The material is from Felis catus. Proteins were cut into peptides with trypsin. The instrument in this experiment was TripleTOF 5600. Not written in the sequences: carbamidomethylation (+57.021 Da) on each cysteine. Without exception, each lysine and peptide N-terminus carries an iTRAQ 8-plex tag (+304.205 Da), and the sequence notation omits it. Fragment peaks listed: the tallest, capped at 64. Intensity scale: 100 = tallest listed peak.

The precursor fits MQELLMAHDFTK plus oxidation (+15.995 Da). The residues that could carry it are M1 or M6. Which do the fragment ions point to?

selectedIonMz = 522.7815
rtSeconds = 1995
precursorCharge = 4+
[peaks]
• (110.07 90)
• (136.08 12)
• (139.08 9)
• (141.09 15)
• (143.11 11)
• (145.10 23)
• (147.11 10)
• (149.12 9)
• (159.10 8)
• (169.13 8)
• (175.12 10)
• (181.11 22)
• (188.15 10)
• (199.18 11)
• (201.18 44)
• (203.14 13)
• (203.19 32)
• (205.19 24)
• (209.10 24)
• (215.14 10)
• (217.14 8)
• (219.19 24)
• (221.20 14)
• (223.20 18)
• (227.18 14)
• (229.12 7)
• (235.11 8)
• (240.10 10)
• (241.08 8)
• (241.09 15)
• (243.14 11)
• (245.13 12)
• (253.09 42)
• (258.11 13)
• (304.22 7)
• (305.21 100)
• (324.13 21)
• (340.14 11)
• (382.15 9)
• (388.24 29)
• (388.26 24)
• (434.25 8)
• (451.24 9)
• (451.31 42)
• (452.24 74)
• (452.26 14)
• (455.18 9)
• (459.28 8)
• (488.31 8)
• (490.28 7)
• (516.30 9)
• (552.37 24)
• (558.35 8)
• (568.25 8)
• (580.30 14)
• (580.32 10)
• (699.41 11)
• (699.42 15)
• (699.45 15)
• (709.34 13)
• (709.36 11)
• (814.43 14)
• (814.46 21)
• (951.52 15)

The site turns out to be M1: M(ox)QELLMAHDFTK. A modification at M1 accounts for b1 at 452.24, b2 at 580.30 and b3 at 709.34, whereas one at M6 does not.

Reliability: 0.99
Peak identities: intact tag (305.21); imm(H) (110.07); b1 (452.24); y1 (451.31); y2 (552.37); AHD internal (324.13); y4 (814.46); y3 (699.45); y5 (951.52); b2 (580.30); b3 (709.34); MAH internal (340.14)